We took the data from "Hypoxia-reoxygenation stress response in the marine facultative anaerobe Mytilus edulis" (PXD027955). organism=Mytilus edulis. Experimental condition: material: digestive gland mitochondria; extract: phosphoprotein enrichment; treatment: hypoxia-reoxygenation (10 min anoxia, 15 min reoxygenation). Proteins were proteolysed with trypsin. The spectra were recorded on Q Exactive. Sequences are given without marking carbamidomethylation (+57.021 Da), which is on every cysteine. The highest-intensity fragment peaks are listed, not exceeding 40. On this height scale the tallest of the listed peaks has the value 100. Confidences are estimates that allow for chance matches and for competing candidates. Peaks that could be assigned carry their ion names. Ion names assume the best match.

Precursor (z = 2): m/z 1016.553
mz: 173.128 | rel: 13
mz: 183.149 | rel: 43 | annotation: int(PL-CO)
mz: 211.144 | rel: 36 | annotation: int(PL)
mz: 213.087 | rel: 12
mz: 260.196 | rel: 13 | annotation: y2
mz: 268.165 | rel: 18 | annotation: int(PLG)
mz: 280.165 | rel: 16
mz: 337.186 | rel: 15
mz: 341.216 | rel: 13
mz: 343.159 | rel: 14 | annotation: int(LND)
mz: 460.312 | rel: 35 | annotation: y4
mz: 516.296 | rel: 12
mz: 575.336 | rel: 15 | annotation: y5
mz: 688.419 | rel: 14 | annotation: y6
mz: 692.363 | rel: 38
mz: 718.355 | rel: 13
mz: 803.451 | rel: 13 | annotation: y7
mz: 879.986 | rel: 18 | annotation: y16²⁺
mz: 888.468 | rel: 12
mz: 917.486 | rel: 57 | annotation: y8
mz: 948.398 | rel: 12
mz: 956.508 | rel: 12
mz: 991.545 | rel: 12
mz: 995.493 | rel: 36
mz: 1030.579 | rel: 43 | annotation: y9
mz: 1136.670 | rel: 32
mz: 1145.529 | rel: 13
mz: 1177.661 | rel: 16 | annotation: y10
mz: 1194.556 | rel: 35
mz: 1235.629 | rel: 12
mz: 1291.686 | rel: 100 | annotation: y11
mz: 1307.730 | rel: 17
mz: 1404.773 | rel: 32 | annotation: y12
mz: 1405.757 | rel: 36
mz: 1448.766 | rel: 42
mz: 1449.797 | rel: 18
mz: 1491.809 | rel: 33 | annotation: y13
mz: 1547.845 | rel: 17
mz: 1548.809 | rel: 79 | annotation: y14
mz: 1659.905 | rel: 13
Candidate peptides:
- VSSPLGSINFLNDLDSLLK - confident
Formula: C91H150N22O30; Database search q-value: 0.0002; Order not fixed by the main ion series: V1-S3, P4-L5, S16-L17, L18-K19